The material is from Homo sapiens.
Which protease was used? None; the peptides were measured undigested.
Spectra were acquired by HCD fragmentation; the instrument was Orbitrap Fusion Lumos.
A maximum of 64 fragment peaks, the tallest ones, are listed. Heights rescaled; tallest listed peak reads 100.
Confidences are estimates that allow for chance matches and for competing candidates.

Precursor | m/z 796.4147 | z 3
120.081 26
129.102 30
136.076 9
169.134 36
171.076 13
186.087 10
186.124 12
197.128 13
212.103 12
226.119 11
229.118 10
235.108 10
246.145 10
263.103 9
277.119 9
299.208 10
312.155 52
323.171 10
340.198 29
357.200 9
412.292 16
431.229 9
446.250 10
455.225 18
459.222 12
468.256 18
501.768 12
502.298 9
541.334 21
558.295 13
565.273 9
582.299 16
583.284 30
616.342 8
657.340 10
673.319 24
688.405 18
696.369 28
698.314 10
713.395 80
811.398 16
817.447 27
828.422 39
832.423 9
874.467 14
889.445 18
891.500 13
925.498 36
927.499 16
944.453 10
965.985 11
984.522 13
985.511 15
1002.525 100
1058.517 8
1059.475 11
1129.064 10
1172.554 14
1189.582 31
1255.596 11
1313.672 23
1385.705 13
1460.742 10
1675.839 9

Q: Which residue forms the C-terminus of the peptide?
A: That is leucine or isoleucine (L/I).

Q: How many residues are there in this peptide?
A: It contains 21 residues.

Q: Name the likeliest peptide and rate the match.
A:
1) LGKIEFEGQPVDFVDPNKQNL (99%)

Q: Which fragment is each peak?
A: 1002.525 = b9; 713.395 = y6; 312.155 = internal-PVD; 828.422 = y7; 169.134 = internal-PV-CO; 1189.582 = y10; 340.198 = internal-PNK; 696.369 = y6-NH3; 817.447 = b7; 120.081 = immonium F; 673.319 = internal-PVDFVD; 1313.672 = b12; 541.334 = b5; 688.405 = b6; 468.256 = internal-PNKQ; 455.225 = internal-DPNK; 412.292 = b4; 811.398 = y7-NH3; 582.299 = internal-PNKQN; 1172.554 = y10-NH3; 874.467 = b8; 197.128 = internal-PV; 1385.705 = y12; 984.522 = b9-H2O; 558.295 = internal-PVDFV; 186.124 = internal-GK; 212.103 = internal-PN; 459.222 = internal-PVDF; 501.768 = b9²⁺; 226.119 = internal-QP; 246.145 = y2; 299.208 = b3; 1460.742 = b13; 1129.064 = y20-NH3²⁺; 229.118 = y2-NH3; 235.108 = internal-DF-CO; 186.087 = internal-GQ; 657.340 = b12²⁺; 277.119 = internal-EF; 357.200 = y6²⁺; 263.103 = internal-DF; 502.298 = y4; 616.342 = y5